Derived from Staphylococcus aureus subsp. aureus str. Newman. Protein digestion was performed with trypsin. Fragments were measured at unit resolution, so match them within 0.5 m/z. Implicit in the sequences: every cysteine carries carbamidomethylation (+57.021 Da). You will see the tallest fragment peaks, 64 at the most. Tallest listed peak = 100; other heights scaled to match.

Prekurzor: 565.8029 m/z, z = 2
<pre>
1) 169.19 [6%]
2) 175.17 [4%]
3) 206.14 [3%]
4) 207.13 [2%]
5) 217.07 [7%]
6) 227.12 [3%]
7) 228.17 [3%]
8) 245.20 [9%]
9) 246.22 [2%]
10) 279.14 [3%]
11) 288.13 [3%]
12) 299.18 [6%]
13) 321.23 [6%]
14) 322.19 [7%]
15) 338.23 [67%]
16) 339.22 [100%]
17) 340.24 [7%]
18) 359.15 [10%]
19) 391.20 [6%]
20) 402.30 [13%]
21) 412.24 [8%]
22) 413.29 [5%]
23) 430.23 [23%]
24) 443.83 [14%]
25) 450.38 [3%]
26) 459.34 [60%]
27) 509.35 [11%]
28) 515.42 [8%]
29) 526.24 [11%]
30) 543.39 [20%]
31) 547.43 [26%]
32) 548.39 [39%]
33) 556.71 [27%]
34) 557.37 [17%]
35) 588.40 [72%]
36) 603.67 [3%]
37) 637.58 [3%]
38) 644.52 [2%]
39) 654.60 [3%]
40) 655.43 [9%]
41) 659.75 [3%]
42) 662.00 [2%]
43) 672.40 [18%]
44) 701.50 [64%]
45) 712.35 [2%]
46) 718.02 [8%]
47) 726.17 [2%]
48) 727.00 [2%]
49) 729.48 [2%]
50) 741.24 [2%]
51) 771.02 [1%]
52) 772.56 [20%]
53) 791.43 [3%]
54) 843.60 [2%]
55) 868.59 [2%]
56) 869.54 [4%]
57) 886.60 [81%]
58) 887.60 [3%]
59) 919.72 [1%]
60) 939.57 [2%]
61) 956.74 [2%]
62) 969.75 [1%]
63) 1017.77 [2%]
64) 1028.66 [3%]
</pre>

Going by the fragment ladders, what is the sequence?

The neutral mass calculated from the precursor m/z 565.8029 and charge 2+ is 1129.591 Da.

In the y series, reading runs from the C-terminus and begins at water plus a proton (19.018):
y1 175.17: +156.15 = R
y2 288.13: +112.96 = L/I
y3 402.30: +114.17 = N
y4 459.34: +57.04 = G
y5 588.40: +129.06 = E
y6 701.50: +113.10 = L/I
y7 772.56: +71.06 = A
y8 886.60: +114.04 = N
Gap from the last y ion to MH+: 244.00 = a gap that may be D + E, or F + P, or L/I + M, or M(+15.99) + P (this step gives no order)

b ions, from the N-terminus, starting at a proton (1.007):
b2 245.20: +244.19 = a gap that may be D + E, or F + P, or L/I + M, or M(+15.99) + P (this step gives no order)
b3 359.15: +113.95 = N
b4 430.23: +71.08 = A
b5 543.39: +113.16 = L/I
b6 672.40: +129.01 = E
b7 729.48: +57.08 = G
b8 843.60: +114.12 = N
From: last b ion; to: whole peptide (MH+ - H2O); difference: 268.99 = a gap that may be L/I + R (this step gives no order)

Partial sequence: {244.19}NALEGNLR. I and L are not distinguished.

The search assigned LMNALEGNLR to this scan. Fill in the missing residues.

The gap of 244.19 is LM, calculated 244.125.
Its calculated mass is 1129.591 Da, and the precursor gives 1129.591.

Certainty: 0.99
Assigned peaks: y1 (175.17); b2-H2O (227.12); b2-NH3 (228.17); b2 (245.20); y2 (288.13); b3 (359.15); y3 (402.30); b4-H2O (412.24); b4 (430.23); y8^2 (443.83); y4 (459.34); y9^2 (509.35); a5 (515.42); b5-NH3 (526.24); b5 (543.39); precursor-H2O^2 (556.71); y5 (588.40); b6-NH3 (655.43); b6 (672.40); y6 (701.50); b7-NH3 (712.35); b7 (729.48); y7 (772.56); b8 (843.60); y8-NH3 (869.54); y8 (886.60); y8+i (887.60); b9-NH3 (939.57)